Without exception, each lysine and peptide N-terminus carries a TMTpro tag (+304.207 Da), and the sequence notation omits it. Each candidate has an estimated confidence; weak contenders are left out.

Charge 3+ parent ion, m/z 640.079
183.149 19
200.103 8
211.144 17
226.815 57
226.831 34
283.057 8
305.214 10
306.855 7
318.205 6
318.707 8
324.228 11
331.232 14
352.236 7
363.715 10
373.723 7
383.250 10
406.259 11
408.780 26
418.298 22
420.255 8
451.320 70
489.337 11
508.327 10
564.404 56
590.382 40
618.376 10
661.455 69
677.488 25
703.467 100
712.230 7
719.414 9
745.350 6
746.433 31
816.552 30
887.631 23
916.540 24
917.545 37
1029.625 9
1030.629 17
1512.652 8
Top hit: TLALLQAELPLK - 0.99
Modified residues: only the fixed ones
Elemental formula: C77[13C]14H158N16[15N]4O23
Theoretical neutral mass: 1917.2160 Da
Share of listed intensity explained: 51%
Bonds covered: 7 of 11
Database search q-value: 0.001
Observed mass: 1917.215 Da
Peak assignments:
183.149 19 int(LP-CO)
200.103 8 int(QA)
211.144 17 int(LP)
226.815 57 ?
226.831 34 ?
283.057 8 ?
305.214 10 cleaved tag
306.855 7 ?
318.205 6 ?
318.707 8 ?
324.228 11 int(LPL)
331.232 14 y3++
352.236 7 ?
363.715 10 ?
373.723 7 ?
383.250 10 ?
406.259 11 b1
408.780 26 ?
418.298 22 ?
420.255 8 ?
451.320 70 y1
489.337 11 ?
508.327 10 ?
564.404 56 y2
590.382 40 b3
618.376 10 ?
661.455 69 y3
677.488 25 ?
703.467 100 b4
712.230 7 ?
719.414 9 ?
745.350 6 ?
746.433 31 ?
816.552 30 b5
887.631 23 ?
916.540 24 ?
917.545 37 ?
1029.625 9 ?
1030.629 17 ?
1512.652 8 ?
Probable second peptide in the scan: IAEQIGLPIIIK/3 at m/z 639.42, with 489.337: b2, 618.376: b3, 677.488: y3, 746.433: b4, 916.540: b6, 1029.625: b7

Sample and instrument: Peptides were generated by digestion with trypsin. The experiment used Orbitrap Fusion Lumos as its mass spectrometer.